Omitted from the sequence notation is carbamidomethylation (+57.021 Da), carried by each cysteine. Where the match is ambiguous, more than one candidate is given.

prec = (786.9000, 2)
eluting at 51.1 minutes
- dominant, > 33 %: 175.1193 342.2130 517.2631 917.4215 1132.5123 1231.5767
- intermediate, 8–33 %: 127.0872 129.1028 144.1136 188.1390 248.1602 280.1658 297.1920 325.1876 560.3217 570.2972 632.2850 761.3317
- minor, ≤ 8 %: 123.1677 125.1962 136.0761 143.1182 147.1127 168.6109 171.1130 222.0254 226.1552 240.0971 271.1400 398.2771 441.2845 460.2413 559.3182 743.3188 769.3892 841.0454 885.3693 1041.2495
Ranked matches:
1. (carb)-VAKVSQGVEDGPDTK, probability 75%
2. VAK(carb)VSQGVEDGPDTK, probability 20%
Same sequence; the site is what is uncertain.
Protein: SUMO-activating enzyme subunit 1 (SAE1, Q9UBE0)
Protein positions: 181-195
Observed mass: 1571.785 Da
Matched peaks, assuming the first:
129.10,y1-H2O
147.11,y1
248.16,y2
325.19,b3-NH3
342.21,b3
441.28,b4
460.24,y4
517.26,y5
632.29,y6
743.32,y7-H2O
761.33,y7
917.42,y9
1132.51,y11
1231.58,y12

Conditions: The sample under study is from Homo sapiens. Conditions of this sample: strain: HEK293T; material: cells; method: Q Exactive, data-dependent MS/MS. For digestion, trypsin was used. Fragment ions were generated by HCD.